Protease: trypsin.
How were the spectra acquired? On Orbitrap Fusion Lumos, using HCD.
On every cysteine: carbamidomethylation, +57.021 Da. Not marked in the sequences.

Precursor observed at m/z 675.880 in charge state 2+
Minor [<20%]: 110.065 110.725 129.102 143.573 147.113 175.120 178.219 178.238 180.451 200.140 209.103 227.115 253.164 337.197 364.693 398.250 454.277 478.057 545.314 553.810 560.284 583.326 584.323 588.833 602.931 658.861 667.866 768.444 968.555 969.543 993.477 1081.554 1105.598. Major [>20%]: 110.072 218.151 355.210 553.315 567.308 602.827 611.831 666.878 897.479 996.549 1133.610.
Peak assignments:
110.07 H immonium
129.10 y1-H2O
147.11 y1
200.14 y2-H2O
209.10 internal-HA
218.15 y2
253.16 b2-NH3
337.20 y3-H2O
355.21 y3
398.25 b3
454.28 y4
567.31 b9++
583.33 y5
602.83 b10++
666.88 precursor-H2O++
768.44 b6
897.48 b7
968.56 a8
996.55 b8
1081.55 y9
1133.61 b9
Proposed peptides:
1. IRQQLEEVHAK (99%)
Modified residues: none
Calculated mass: 1349.7415 Da
Cleavages seen: 7 of 10
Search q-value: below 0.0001
Observed mass: 1349.745 Da